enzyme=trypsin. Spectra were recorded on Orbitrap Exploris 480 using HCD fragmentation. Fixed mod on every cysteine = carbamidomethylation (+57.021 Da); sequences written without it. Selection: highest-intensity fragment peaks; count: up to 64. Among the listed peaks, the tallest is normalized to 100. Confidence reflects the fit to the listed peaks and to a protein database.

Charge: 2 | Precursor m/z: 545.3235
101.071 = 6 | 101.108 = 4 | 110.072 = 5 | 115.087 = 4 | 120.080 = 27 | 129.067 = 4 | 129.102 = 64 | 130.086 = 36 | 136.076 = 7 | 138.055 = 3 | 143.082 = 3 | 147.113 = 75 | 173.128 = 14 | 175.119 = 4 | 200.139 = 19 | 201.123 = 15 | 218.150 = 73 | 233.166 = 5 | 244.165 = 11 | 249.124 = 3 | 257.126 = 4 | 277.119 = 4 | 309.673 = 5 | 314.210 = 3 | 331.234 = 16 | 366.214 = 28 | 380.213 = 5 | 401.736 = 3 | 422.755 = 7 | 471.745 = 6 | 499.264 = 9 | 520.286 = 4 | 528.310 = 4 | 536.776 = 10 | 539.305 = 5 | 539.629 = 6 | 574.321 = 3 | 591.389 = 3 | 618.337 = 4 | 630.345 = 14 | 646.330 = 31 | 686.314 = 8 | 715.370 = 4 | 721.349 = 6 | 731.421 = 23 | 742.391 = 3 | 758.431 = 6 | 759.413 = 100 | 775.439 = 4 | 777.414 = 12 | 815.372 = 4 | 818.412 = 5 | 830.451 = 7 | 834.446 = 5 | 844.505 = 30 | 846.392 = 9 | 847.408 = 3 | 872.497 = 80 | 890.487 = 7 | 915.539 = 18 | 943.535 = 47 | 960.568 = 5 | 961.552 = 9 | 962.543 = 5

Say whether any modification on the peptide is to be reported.
None.

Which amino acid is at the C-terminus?
Residue: lysine (K).

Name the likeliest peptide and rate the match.
LNRDFIIAK, probability 99%

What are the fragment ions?
- y1+, 147.11
- y2+, 218.15
- y3+, 331.23
- y5+, 591.39
- b4+, 499.26
- b5+, 646.33
- b6+, 759.41
- b6++, 380.21
- b7+, 872.50
- b8+, 943.54
- y1-H2O+, 129.10
- y1-NH3+, 130.09
- y2-NH3+, 201.12
- y3-NH3+, 314.21
- y7-H2O+, 844.51
- y7-H2O++, 422.76
- b6-NH3+, 742.39
- a2+, 200.14
- a5+, 618.34
- a6+, 731.42
- a8+, 915.54
- immonium K, 101.11
- immonium F, 120.08

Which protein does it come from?
Succinate dehydrogenase iron-sulfur protein (BT_3055, Q8A399, Bacteroides thetaiotaomicron), residues 240 to 248 (not unique: other genes encoding it, 3).

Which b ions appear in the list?
b4, b5, b6, b7 and b8.

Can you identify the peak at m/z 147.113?
The ion at m/z 147.113 is y1+, corresponding to the last residue (K), charge 1+.

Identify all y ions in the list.
y1, y2, y3 and y5.